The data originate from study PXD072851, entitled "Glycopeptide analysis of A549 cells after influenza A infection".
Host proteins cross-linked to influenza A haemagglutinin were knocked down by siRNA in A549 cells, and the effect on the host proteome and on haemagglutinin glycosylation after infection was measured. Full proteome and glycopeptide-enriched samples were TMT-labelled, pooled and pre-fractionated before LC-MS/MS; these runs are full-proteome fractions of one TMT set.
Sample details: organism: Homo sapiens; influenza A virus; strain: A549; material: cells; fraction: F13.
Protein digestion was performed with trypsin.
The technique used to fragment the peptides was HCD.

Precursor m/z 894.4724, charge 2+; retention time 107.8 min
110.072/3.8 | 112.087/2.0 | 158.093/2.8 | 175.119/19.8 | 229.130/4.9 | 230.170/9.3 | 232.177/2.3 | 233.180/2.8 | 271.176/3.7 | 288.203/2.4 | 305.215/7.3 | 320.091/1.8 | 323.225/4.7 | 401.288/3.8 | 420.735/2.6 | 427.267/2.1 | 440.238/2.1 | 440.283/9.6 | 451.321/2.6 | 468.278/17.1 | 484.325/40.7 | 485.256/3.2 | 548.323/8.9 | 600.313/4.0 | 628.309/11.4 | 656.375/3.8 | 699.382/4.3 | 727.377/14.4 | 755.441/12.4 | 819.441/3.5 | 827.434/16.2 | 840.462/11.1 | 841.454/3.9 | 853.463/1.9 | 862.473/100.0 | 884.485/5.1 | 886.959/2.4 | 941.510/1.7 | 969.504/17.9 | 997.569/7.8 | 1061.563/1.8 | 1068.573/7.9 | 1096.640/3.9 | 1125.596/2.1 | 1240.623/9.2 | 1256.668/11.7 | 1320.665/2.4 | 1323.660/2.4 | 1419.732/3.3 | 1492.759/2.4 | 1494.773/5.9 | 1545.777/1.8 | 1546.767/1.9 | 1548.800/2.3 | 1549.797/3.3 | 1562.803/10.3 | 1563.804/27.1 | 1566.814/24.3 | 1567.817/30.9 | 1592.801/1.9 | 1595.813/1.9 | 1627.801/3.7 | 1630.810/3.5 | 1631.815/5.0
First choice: (tmtpro)-YC(cam)VLEVGDM(ox)LLR
Estimated probability: 35%
Other contenders: (tmtpro)-YC(cam)VLEVGDM(ox)ILR (confidence 30%); (tmtpro)-YC(cam)VIEVGDM(ox)ILR (confidence 30%)
Measured neutral mass: 1786.930 Da
Peak annotations under the best match: y1 175.119, y2 288.203, y3 401.288, y4 548.323, y7 819.441, y9 1061.563, y11 1320.665, b1 468.278, b2 628.309, b3 727.377, b4 840.462, b5 969.504, b6 1068.573, b7 1125.596, b8 1240.623, y1-NH3 158.093, y2-NH3 271.176, y4-CH4SO 484.325, y6-CH4SO 656.375, y7-CH4SO 755.441, y8-CH4SO 884.485, y9-CH4SO 997.569, y10-CH4SO 1096.640, y11-CH4SO 1256.668, b9-CH4SO 1323.660, b11-H2O 1595.813, a1 440.283, a2 600.313, a3 699.382, a5 941.510, prec-CH4SO 2+ 862.473, int GDM(ox) 320.091, imm R-NH3 112.087, intact tag 305.215